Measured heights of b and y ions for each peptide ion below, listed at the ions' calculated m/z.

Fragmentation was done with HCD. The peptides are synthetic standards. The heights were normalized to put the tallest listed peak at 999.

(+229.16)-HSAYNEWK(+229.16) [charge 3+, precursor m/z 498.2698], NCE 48
```text
184.118[220] <b1(2+)>
227.634[270] <b2(2+)>
263.153[60] <b3(2+)>
367.229[719] <b1>
376.276[999] <y1>
454.261[639] <b2>
525.298[410] <b3>
562.355[250] <y2>
688.362[60] <b4>
691.398[30] <y3>
802.405[50] <b5>
805.441[10] <y4>
```

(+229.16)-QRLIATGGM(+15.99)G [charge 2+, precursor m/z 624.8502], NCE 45
```text
223.075[484] <y2>
358.229[902] <b1>
406.271[290] <b5(2+)>
456.795[354] <b6(2+)>
485.306[870] <b7(2+)>
513.817[773] <b8(2+)>
514.330[999] <b2>
627.414[290] <b3>
740.498[354] <b4>
969.604[226] <b7>
1026.626[677] <b8>
```

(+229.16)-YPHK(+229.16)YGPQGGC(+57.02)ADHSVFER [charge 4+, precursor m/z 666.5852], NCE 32
```text
175.119[450] <y1>
226.119[40] <y3(2+)>
304.162[40] <y2>
314.176[70] <b3(2+)>
328.873[80] <b4(3+)>
383.227[20] <b5(3+)>
387.698[480] <y6(2+)>
393.234[599] <b1>
402.234[180] <b6(3+)>
434.585[30] <b7(3+)>
445.212[120] <y7(2+)>
451.230[220] <y3>
477.271[230] <b8(3+)>
480.730[80] <y8(2+)>
490.286[40] <b2>
492.805[340] <b4(2+)>
496.278[120] <b9(3+)>
515.286[150] <b10(3+)>
550.298[330] <y4>
560.746[60] <y9(2+)>
568.629[190] <b11(3+)>
574.337[300] <b5(2+)>
589.256[20] <y10(2+)>
602.848[340] <b6(2+)>
617.767[110] <y11(2+)>
627.345[90] <b3>
630.650[420] <b13(3+)>
637.330[999] <y5>
676.337[310] <b14(3+)>
679.665[40] <y16(3+)>
705.347[160] <b15(3+)>
715.403[150] <b8(2+)>
725.352[50] <y17(3+)>
738.370[30] <b16(3+)>
743.914[80] <b9(2+)>
757.702[360] <y18(3+)>
758.833[50] <y14(2+)>
772.425[120] <b10(2+)>
774.389[380] <y6>
787.393[30] <b17(3+)>
830.407[130] <b18(3+)>
840.365[20] <y15(2+)>
852.440[80] <b11(2+)>
887.959[60] <b12(2+)>
889.416[150] <y7>
945.472[360] <b13(2+)>
960.453[80] <y8>
1018.994[30] <y16(2+)>
1120.484[30] <y9>
1177.505[40] <y10>
1234.527[50] <y11>
```

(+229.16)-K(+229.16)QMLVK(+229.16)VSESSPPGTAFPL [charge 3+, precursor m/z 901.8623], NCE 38
```text
229.155[999] <y2>
376.223[60] <y3>
423.767[10] <b3(2+)>
480.309[20] <b4(2+)>
587.428[60] <b1>
708.472[120] <b6(2+)>
715.487[30] <b2>
758.007[80] <b7(2+)>
799.435[20] <y8>
801.523[50] <b8(2+)>
846.527[30] <b3>
866.044[140] <b9(2+)>
909.560[140] <b10(2+)>
953.076[250] <b11(2+)>
959.611[50] <b4>
1001.602[10] <b12(2+)>
1058.680[50] <b5>
1078.639[30] <b14(2+)>
1129.163[50] <b15(2+)>
1164.682[40] <b16(2+)>
1238.216[10] <b17(2+)>
1415.938[10] <b6>
```

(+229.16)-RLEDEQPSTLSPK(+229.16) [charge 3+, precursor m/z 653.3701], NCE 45
```text
193.639[70] <b1(2+)>
237.168[130] <y2(2+)>
250.181[10] <b2(2+)>
314.703[180] <b3(2+)>
372.216[959] <b4(2+)>
376.276[639] <y1>
386.271[130] <b1>
436.737[310] <b5(2+)>
473.328[999] <y2>
499.355[30] <b2>
500.767[300] <b6(2+)>
549.293[70] <b7(2+)>
560.361[320] <y3>
592.809[40] <b8(2+)>
628.398[110] <b3>
673.445[70] <y4>
743.425[529] <b4>
774.492[50] <y5>
861.524[40] <y6>
872.468[250] <b5>
958.577[20] <y7>
1000.526[170] <b6>
1184.611[10] <b8>
```

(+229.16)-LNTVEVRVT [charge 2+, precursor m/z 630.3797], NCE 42
```text
120.066[50] <y1>
219.134[60] <y2>
343.254[260] <b1>
375.235[70] <y3>
457.297[290] <b2>
474.303[609] <y4>
521.316[360] <b7(2+)>
558.345[749] <b3>
570.851[30] <b8(2+)>
603.346[70] <y5>
657.413[509] <b4>
702.414[80] <y6>
786.456[999] <b5>
803.462[90] <y7>
885.524[220] <b6>
917.505[210] <y8>
1041.625[80] <b7>
```

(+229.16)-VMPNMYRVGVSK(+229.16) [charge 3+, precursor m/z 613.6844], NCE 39
```text
329.239[999] <b1>
376.276[559] <y1>
437.787[50] <y6(2+)>
460.279[929] <b2>
463.308[669] <y2>
561.294[220] <b7(2+)>
562.376[170] <y3>
584.839[100] <y8(2+)>
619.398[829] <y4>
671.375[519] <b4>
690.387[699] <y10(2+)>
718.466[440] <y5>
755.907[729] <y11(2+)>
802.415[440] <b5>
965.479[90] <b6>
1379.767[60] <y10>
1510.807[90] <y11>
```

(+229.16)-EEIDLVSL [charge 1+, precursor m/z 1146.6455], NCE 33
```text
359.213[110] <b1>
488.255[300] <b2>
601.339[140] <b3>
716.366[999] <b4>
829.450[589] <b5>
928.519[410] <b6>
1015.551[100] <b7>
```

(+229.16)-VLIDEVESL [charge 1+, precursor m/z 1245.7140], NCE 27
```text
329.239[380] <b1>
442.323[519] <b2>
555.407[629] <b3>
670.434[999] <b4>
799.476[819] <b5>
898.545[999] <b6>
917.483[40] <y8>
1027.587[949] <b7>
1114.619[470] <b8>
```

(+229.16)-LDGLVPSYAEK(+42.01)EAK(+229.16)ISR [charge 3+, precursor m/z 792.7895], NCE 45
```text
175.119[190] <y1>
262.151[30] <y2>
343.254[170] <b1>
375.235[70] <y3>
402.269[30] <y5(2+)>
458.281[579] <b2>
515.303[819] <b3>
551.843[30] <y7(2+)>
628.387[999] <b4>
727.455[480] <b5>
803.530[110] <y5>
911.540[50] <b7>
932.573[50] <y6>
1102.678[80] <y7>
1231.721[40] <y8>
1302.758[40] <y9>
1649.906[40] <y12>
```

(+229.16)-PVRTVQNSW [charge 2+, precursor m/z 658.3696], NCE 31
```text
205.097[340] <y1>
292.129[350] <y2>
391.758[70] <b5(2+)>
406.172[100] <y3>
426.291[90] <b2>
455.787[180] <b6(2+)>
512.809[599] <b7(2+)>
556.325[999] <b8(2+)>
582.393[100] <b3>
683.440[80] <b4>
782.509[170] <b5>
890.448[110] <y7>
910.567[320] <b6>
1024.610[300] <b7>
1111.642[200] <b8>
```

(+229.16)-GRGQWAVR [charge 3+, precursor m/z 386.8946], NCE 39
```text
175.119[999] <y1>
222.150[70] <b2(2+)>
250.661[40] <b3(2+)>
274.187[200] <y2>
287.192[110] <b1>
314.690[120] <b4(2+)>
345.224[559] <y3>
407.730[310] <b5(2+)>
443.248[420] <b6(2+)>
492.782[70] <b7(2+)>
500.314[180] <b3>
531.304[330] <y4>
659.362[40] <y5>
716.384[180] <y6>
```